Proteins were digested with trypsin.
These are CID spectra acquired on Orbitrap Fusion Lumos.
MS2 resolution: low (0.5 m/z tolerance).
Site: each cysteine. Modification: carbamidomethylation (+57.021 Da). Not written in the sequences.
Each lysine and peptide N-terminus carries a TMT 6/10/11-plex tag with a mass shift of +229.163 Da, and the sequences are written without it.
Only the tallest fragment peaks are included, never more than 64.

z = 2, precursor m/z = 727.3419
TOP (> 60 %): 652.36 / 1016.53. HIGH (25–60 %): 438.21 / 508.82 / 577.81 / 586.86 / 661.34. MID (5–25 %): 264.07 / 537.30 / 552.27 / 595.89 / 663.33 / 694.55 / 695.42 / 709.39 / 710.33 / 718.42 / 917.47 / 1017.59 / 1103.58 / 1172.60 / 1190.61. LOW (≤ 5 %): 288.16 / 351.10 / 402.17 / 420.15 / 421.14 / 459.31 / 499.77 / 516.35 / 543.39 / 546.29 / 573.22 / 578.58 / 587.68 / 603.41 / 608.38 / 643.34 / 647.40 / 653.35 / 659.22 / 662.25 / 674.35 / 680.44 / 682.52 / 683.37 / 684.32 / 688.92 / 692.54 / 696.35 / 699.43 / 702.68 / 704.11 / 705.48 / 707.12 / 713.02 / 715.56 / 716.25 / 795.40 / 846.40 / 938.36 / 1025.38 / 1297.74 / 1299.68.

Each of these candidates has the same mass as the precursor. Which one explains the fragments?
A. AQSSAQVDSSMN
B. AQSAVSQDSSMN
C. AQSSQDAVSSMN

C, i.e. AQSSQDAVSSMN. b and y ions matched in the spectrum: 12 for A, 10 for B and 14 for C.

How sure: 0.99
Fragment matches:
- 264.07: y2
- 351.10: y3
- 420.15: y4-H2O
- 438.21: y4
- 516.35: b3
- 537.30: y5
- 603.41: b4
- 608.38: y6
- 718.42: precursor-H2O++
- 846.40: b6
- 917.47: b7
- 938.36: y9
- 1016.53: b8
- 1017.59: b8 iso1
- 1103.58: b9
- 1172.60: b10-H2O
- 1190.61: b10